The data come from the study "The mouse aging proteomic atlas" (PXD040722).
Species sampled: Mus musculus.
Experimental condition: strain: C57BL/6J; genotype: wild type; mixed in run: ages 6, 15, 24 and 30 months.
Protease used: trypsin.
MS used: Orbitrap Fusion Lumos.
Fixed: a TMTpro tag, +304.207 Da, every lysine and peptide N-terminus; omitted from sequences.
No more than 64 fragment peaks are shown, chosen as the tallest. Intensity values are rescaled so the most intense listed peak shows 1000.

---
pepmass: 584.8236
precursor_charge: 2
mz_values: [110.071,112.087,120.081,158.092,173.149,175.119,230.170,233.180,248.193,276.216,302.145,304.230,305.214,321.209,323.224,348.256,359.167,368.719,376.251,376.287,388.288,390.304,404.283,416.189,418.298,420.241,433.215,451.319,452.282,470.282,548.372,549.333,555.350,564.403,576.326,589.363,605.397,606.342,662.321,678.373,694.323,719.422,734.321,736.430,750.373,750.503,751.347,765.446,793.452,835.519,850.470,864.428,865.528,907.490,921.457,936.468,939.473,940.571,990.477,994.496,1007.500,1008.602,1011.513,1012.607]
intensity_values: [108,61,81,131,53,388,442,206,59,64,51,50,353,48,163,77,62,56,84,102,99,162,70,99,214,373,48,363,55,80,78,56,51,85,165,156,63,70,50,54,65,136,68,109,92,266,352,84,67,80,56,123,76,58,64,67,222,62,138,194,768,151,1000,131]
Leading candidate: LGGGFGGGSR
Match probability: 0.99
Explained intensity: 27%; Backbone bonds with an ion: 8 of 9; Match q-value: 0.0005; Protein match: Keratin, type I cytoskeletal 9 (KRT9, P35527); Location: 86-95; Species: Homo sapiens; Observed mass: 1167.633 Da; Cleavage: one end was not made by the enzyme; Order taken from the database: none
Interpreted peaks: 175.119 [y1 +R]; 433.215 [y5]; 694.323 [y8 +GGF]; 751.347 [y9 +G]; 418.298 [b1 +L]; 589.363 [b4 +GGG]; 736.430 [b5 +F]; 793.452 [b6 +G]; 850.470 [b7 +G]; 907.490 [b8 +G]; 158.092 [y1-NH3]; 302.145 [y3-NH3]; 359.167 [y4-NH3]; 416.189 [y5-NH3]; 734.321 [y9-NH3]; 390.304 [a1]; 112.087 [imm. R-NH3]; 120.081 [imm. F]; 305.214 [cleaved tag]